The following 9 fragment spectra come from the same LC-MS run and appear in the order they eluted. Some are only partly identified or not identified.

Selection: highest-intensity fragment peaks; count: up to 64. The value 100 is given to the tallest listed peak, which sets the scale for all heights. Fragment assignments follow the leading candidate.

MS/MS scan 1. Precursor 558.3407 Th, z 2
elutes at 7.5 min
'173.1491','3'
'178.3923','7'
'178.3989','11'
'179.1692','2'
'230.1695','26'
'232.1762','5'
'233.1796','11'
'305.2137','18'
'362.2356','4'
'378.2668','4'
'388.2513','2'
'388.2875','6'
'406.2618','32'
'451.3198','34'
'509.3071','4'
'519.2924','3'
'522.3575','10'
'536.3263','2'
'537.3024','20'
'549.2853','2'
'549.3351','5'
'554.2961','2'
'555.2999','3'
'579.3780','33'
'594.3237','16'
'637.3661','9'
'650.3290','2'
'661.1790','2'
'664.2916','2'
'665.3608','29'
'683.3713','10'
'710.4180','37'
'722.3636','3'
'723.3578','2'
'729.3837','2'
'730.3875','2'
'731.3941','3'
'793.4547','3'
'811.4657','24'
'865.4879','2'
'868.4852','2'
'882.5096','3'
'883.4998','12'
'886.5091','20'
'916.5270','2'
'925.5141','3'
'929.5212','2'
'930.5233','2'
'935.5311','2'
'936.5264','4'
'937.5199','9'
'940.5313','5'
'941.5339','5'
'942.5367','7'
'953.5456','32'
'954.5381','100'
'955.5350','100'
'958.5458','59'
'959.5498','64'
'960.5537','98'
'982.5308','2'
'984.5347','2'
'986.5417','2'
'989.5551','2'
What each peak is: nothing assigned
Top candidate: unknown

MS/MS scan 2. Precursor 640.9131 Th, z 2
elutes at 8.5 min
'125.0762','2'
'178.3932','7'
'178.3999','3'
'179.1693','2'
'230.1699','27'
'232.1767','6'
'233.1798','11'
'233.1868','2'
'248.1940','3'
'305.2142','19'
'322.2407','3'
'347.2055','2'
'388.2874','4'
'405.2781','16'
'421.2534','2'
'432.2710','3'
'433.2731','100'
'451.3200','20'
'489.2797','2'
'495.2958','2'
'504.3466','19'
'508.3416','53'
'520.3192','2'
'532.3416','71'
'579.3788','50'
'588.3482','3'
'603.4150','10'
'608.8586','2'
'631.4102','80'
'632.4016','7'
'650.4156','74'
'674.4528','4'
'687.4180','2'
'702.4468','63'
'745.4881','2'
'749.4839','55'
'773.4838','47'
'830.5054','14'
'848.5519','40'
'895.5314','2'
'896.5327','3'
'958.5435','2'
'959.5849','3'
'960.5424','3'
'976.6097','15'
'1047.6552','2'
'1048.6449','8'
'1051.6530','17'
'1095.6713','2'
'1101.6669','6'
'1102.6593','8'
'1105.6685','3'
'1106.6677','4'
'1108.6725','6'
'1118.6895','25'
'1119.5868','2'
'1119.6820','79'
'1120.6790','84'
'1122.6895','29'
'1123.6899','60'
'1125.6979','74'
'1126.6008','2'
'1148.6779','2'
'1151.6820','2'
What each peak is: y1+ +K(tmtpro) 451.3200 | y2+ +G 508.3416 | y3+ +A 579.3788 | y4+ +A 650.4156 | y5+ +V 749.4839 | y6+ +V 848.5519 | b1+ +(tmtpro)-Q 433.2731 | b2+ +V 532.3416 | b3+ +V 631.4102 | b4+ +A 702.4468 | b5+ +A 773.4838 | b6+ +G 830.5054 | a1+ 405.2781 | a2+ 504.3466 | a3+ 603.4150 | a4+ 674.4528 | a5+ 745.4881 | p-NH3++ 632.4016 | cleaved tag 305.2142
Top candidate: (tmtpro)-QVVAAGK(tmtpro)
Assignment confidence: 95%

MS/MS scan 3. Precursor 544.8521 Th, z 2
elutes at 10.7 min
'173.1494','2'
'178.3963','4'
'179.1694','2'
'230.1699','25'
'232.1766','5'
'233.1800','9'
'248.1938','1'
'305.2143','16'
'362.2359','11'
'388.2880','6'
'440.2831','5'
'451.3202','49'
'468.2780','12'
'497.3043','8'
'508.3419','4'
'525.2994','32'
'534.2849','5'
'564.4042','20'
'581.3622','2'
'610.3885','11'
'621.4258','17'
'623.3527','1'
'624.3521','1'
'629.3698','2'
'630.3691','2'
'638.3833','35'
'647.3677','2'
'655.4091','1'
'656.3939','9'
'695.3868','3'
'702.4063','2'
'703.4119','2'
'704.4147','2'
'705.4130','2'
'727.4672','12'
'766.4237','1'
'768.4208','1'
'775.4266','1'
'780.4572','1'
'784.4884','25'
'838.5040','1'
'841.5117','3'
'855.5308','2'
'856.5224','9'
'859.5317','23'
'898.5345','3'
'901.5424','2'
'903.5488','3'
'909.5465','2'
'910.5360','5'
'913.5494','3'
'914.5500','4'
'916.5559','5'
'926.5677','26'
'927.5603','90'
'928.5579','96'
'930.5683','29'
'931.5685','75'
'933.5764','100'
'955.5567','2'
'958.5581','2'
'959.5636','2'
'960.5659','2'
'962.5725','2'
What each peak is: nothing assigned
Top candidate: unassigned

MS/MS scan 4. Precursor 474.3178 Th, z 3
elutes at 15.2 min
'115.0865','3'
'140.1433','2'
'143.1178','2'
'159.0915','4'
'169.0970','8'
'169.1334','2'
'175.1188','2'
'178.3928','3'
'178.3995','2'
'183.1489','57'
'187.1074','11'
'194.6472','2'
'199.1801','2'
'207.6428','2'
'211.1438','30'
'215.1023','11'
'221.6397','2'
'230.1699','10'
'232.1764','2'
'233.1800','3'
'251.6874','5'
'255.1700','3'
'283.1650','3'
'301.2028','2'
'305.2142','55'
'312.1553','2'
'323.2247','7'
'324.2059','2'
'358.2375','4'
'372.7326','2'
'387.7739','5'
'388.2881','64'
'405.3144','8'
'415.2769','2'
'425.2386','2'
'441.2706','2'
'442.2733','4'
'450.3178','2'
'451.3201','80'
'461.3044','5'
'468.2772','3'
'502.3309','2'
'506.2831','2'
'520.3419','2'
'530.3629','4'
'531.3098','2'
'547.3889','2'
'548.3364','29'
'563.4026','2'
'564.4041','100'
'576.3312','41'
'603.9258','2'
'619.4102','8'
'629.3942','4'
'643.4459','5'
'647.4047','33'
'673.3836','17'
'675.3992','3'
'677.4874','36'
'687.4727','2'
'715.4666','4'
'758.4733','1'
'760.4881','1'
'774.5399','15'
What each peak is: y1+ +K(tmtpro) 451.3201 | y2+ +L 564.4041 | y3+ +L 677.4874 | y4+ +P 774.5399 | y4++ 387.7739 | b3+ +(tmtpro)-TLQ 647.4047 | b3-H2O+ 629.3942 | a3+ 619.4102 | cleaved tag 305.2142
Top candidate: (tmtpro)-TLQPLLK(tmtpro)
Assignment confidence: 60%

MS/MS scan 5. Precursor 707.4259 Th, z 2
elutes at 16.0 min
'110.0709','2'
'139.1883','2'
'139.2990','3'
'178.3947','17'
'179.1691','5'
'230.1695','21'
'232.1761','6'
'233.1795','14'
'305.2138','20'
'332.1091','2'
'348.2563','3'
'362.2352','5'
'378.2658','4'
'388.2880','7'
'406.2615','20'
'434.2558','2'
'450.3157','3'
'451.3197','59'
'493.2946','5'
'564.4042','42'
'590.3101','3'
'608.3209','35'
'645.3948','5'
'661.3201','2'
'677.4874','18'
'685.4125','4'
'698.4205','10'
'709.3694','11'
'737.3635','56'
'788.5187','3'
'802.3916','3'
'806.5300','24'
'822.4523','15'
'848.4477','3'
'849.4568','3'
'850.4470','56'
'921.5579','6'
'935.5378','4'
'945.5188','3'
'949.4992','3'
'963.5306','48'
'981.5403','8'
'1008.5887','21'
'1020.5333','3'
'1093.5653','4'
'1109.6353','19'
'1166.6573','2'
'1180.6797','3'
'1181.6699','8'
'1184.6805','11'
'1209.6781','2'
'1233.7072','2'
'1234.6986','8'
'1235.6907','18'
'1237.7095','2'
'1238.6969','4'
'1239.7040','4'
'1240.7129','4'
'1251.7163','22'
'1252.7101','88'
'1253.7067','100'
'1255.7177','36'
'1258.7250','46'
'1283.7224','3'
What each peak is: y1+ +K(tmtpro) 451.3197 | y2+ +L 564.4042 | y3+ +I 677.4874 | y4+ +E 806.5300 | y5+ +D 921.5579 | y6+ +S 1008.5887 | b1+ +(tmtpro)-T 406.2615 | b2+ +S 493.2946 | b3+ +D 608.3209 | b4+ +E 737.3635 | b5+ +I 850.4470 | b6+ +L 963.5306 | y4-H2O+ 788.5187 | b3-H2O+ 590.3101 | b6-H2O+ 945.5188 | a1+ 378.2658 | a4+ 709.3694 | a5+ 822.4523 | a6+ 935.5378 | p-H2O++ 698.4205 | int SDE 332.1091 | cleaved tag 305.2138
Top candidate: (tmtpro)-TSDEILK(tmtpro)
Assignment confidence: 95%

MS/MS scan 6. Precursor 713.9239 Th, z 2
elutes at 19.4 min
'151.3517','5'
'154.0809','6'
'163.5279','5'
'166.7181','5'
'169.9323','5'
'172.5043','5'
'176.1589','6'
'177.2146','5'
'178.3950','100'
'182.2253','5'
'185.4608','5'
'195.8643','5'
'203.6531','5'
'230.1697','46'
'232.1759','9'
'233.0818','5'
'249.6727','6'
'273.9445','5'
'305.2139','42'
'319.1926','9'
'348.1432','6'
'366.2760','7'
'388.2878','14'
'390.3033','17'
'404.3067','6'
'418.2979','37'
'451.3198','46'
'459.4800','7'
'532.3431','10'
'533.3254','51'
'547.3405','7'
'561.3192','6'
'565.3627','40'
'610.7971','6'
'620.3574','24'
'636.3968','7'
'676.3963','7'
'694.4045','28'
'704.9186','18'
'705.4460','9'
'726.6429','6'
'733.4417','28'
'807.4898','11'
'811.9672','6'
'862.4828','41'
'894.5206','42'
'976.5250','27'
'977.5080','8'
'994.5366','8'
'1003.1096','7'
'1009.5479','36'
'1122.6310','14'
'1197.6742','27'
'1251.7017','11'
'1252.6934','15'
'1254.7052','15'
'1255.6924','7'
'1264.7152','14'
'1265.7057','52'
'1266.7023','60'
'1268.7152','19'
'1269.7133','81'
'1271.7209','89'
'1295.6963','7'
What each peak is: y1+ +K(tmtpro) 451.3198 | y2+ +N 565.3627 | y3+ +E 694.4045 | y4+ +L 807.4898 | y5+ +S 894.5206 | y6+ +D 1009.5479 | b1+ +(tmtpro)-I 418.2979 | b2+ +D 533.3254 | b3+ +S 620.3574 | b4+ +L 733.4417 | b5+ +E 862.4828 | b6+ +N 976.5250 | y3-H2O+ 676.3963 | a1+ 390.3033 | a4+ 705.4460 | p-H2O++ 704.9186 | cleaved tag 305.2139
Top candidate: (tmtpro)-IDSLENK(tmtpro)
Assignment confidence: 95%

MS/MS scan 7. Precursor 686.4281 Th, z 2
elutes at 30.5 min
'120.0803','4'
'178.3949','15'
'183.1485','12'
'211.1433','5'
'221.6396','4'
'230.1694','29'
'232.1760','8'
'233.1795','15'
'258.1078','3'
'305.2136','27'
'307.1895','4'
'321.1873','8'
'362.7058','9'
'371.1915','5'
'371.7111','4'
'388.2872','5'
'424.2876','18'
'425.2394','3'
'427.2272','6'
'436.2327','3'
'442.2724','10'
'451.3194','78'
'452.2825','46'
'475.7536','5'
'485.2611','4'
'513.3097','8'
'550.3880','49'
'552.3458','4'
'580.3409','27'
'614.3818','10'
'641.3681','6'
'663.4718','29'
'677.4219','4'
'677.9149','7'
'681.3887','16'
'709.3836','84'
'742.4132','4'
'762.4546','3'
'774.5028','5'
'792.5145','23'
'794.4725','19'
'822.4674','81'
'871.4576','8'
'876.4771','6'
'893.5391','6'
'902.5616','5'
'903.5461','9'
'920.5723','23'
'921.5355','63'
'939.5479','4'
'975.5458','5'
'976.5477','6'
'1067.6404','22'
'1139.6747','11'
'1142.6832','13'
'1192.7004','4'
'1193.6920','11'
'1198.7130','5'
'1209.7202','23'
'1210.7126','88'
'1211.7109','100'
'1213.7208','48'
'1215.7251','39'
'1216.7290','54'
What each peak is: nothing assigned
Top candidate: none found

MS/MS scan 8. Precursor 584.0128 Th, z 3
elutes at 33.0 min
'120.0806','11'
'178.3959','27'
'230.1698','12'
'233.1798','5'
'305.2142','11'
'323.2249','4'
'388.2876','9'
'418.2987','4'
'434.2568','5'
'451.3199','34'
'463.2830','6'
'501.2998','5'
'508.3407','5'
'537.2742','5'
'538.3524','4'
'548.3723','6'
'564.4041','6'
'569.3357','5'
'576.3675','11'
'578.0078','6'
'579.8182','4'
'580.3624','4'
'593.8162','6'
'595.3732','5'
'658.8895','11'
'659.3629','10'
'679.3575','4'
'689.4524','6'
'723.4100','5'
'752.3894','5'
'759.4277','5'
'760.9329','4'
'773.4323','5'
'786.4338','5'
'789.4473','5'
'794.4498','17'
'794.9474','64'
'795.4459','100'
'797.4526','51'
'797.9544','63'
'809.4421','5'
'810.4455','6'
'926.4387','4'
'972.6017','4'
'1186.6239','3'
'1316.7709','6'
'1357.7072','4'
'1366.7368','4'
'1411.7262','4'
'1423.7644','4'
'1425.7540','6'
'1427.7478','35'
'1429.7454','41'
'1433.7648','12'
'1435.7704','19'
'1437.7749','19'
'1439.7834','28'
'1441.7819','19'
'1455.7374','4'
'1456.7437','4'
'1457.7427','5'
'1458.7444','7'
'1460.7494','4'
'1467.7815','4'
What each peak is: nothing assigned
Top candidate: no peptide assigned

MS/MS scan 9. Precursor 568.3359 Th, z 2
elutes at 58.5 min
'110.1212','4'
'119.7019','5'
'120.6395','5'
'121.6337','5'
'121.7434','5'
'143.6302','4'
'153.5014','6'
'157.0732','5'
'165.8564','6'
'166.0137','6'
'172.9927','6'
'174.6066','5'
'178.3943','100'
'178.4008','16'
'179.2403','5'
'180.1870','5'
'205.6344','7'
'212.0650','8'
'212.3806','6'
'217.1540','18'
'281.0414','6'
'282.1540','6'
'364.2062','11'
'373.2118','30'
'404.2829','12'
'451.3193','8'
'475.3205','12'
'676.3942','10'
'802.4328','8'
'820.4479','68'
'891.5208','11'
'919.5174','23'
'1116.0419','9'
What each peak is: y2+ +VV 217.1540 | b1+ +(tmtpro)-V 404.2829 | b2+ +A 475.3205 | b4+ +SN 676.3942 | b6+ +SG 820.4479 | b7+ +V 919.5174 | b6-H2O+ 802.4328 | a7+ 891.5208
Top candidate: (tmtpro)-VASNSGVVV
Assignment confidence: 80%

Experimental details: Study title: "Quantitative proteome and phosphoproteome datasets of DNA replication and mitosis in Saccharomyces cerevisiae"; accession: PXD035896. The sample was prepared from Saccharomyces cerevisiae. The sample: strain: W303; material: cells; genotype: wild type; medium: YEPD (yeast extract, peptone, glucose); method: TMT isobaric labelling. Enzymatic digestion was performed using trypsin. Fragmentation by HCD.